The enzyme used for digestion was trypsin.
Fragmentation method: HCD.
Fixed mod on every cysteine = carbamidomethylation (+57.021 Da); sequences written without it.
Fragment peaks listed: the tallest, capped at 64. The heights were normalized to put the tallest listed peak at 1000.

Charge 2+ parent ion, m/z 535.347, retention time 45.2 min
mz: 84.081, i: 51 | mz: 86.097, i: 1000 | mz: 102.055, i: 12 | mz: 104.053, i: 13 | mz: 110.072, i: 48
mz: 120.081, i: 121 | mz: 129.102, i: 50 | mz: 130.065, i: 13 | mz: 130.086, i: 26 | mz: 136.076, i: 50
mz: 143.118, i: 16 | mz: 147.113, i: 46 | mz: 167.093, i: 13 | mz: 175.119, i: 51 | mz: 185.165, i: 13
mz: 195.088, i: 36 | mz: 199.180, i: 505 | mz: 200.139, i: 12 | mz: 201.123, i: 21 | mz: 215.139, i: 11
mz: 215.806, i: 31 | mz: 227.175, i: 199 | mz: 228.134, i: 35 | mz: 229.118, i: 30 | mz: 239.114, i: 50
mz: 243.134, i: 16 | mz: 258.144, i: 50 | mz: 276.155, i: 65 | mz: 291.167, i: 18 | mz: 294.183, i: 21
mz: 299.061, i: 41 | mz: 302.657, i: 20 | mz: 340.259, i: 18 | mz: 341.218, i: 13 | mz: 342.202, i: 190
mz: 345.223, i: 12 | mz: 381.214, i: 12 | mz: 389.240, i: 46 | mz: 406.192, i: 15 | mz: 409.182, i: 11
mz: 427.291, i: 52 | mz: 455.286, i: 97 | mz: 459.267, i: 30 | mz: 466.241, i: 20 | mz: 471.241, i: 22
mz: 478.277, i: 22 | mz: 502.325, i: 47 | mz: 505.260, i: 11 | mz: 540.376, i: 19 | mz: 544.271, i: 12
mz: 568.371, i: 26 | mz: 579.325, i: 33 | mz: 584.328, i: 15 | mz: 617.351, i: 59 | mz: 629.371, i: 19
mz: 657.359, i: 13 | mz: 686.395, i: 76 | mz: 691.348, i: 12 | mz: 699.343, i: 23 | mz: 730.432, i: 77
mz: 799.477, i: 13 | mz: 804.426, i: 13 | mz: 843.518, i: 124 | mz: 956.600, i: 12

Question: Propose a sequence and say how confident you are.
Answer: LILLDLIEK
Reliability: 99%
Lower-ranked matches: nothing close

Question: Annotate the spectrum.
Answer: 86.097 is Imm-L/I, 199.180 is a2, 227.175 is b2, 342.202 is internal-LLD, 843.518 is y7, 455.286 is internal-ILLD, 730.432 is y6, 276.155 is y2, 617.351 is y5, 84.081 is Imm-K-NH3, 258.144 is y2-H2O, 129.102 is y1-H2O, 502.325 is y4, 389.240 is y3, 147.113 is y1, 229.118 is internal-LD, 130.086 is y1-NH3, 568.371 is b5, 201.123 is internal-LD-CO, 540.376 is a5, 340.259 is b3, 243.134 is internal-IE, 956.600 is y8, 102.055 is Imm-E, 215.139 is internal-IE-CO
Probably co-isolated: THINLIVIGHVDSGK [z=3] - 239.114 is b2, 291.167 is y3, 406.192 is y4, 466.241 is b4, 505.260 is y5, 579.325 is b5, 699.343 is y7